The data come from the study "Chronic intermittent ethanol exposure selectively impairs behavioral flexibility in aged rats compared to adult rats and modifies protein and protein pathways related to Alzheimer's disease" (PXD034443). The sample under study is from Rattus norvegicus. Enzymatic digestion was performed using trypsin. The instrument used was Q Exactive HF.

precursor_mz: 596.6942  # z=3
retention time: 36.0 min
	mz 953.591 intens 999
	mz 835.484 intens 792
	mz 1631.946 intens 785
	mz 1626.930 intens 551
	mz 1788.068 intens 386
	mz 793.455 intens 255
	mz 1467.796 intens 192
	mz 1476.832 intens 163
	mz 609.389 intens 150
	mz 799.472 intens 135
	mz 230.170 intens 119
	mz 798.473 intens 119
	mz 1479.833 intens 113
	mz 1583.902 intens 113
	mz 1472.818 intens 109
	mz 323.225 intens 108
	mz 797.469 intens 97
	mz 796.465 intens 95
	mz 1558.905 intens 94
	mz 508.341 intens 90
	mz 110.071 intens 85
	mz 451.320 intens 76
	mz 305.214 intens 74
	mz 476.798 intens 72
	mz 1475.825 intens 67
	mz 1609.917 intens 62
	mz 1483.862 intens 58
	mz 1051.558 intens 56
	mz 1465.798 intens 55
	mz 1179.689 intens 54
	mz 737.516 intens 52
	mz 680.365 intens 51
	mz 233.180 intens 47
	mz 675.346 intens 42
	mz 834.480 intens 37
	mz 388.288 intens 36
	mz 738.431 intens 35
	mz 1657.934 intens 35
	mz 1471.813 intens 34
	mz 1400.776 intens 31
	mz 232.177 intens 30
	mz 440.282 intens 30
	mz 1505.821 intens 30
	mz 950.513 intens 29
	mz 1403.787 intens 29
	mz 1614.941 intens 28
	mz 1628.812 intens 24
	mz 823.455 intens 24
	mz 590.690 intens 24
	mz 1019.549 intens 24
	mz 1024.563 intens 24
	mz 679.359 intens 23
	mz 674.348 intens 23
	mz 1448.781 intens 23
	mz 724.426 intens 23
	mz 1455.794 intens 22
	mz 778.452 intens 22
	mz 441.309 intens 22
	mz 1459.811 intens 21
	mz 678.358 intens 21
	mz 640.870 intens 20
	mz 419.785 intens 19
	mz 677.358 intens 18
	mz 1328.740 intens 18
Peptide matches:
* [TMTpro]-K[TMTpro]TDPETGK[TMTpro]: 99%
Molecular formula: C60[13C]21H137N13[15N]6O24
Matched intensity: 40%
Bonds covered: 7 of 7
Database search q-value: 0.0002
Protein match: Glycerol-3-phosphate dehydrogenase, mitochondrial (Gpd2, P35571)
Position in protein: 255-262
Order not fixed by the main ion series: none
Matched peaks: 451.32: y1, 508.34: y2, 609.39: y3, 738.43: y4, 835.48: y5, 950.51: y6, 1051.56: y7, 737.52: b1, 419.79: b2^2, 953.59: b3, 1179.69: b5, 640.87: b6^2, 590.69: parent-H2O^3, 1788.07: parent, 305.21: whole tag